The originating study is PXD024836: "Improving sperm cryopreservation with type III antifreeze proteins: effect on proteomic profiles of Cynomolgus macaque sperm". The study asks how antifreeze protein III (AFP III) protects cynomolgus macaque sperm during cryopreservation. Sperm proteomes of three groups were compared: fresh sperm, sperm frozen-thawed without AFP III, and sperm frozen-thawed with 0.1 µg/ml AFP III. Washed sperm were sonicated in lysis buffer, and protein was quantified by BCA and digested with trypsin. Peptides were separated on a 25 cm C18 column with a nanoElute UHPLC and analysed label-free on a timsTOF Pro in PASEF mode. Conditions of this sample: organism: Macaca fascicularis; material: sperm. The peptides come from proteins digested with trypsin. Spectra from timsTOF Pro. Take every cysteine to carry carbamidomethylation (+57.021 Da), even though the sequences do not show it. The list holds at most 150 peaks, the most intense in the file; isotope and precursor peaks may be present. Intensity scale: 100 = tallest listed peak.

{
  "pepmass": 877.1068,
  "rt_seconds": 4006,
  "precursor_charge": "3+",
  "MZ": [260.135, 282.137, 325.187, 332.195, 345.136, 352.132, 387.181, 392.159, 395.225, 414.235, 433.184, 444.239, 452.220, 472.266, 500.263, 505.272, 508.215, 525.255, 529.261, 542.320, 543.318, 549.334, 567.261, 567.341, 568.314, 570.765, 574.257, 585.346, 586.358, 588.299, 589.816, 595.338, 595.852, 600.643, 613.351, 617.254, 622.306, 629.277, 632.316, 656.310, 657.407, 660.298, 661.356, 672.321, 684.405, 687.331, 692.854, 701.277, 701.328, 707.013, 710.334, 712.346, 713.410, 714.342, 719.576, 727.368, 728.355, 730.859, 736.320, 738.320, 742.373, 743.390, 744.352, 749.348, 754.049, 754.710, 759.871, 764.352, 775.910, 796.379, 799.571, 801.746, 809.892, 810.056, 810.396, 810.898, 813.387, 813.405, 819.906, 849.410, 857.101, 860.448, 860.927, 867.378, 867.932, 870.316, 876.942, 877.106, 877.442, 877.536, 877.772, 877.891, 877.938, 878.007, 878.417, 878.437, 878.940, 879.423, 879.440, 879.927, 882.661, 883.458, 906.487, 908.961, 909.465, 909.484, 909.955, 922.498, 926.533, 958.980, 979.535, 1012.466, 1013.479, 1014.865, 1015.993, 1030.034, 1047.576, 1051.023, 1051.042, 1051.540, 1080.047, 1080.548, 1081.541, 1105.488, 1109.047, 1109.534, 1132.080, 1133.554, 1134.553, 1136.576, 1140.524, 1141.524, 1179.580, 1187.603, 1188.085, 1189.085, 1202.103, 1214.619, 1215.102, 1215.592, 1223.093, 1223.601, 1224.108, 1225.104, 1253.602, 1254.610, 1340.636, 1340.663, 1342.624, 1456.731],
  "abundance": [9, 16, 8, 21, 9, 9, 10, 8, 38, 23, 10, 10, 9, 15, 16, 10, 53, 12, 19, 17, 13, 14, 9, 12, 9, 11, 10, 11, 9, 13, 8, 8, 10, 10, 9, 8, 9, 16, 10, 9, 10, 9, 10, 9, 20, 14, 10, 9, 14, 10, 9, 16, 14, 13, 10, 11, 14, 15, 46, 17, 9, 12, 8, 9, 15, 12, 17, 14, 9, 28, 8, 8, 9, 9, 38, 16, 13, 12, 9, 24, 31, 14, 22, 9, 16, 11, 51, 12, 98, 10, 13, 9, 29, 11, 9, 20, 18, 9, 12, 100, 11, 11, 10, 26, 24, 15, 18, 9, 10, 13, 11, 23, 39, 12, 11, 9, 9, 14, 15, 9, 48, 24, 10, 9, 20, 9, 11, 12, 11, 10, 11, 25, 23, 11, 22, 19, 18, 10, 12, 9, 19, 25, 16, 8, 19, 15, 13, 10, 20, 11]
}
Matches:
1) AIADTGANVVVTGGK(carb)VADMALHYANK - 0.35
Precursor neutral mass: 2628.299 Da
Matched peaks: 332.20 [y3], 529.26 [b6], 632.32 [y5], 714.34 [b8], 730.86 [y13 2+], 775.91 [b17-NH3 2+], 796.38 [b9-NH3], 809.89 [y15 2+], 813.41 [b9], 908.96 [y17 2+], 909.47 [y17 2+ isotope], 1051.04 [y20 2+], 1051.54 [y20 2+ isotope], 1133.55 [y10], 1134.55 [y10 isotope], 1187.60 [y23 2+], 1214.62 [y11-H2O], 1223.09 [y24 2+], 1223.60 [y24 2+ isotope], 1224.11 [y24 2+ 2nd isotope]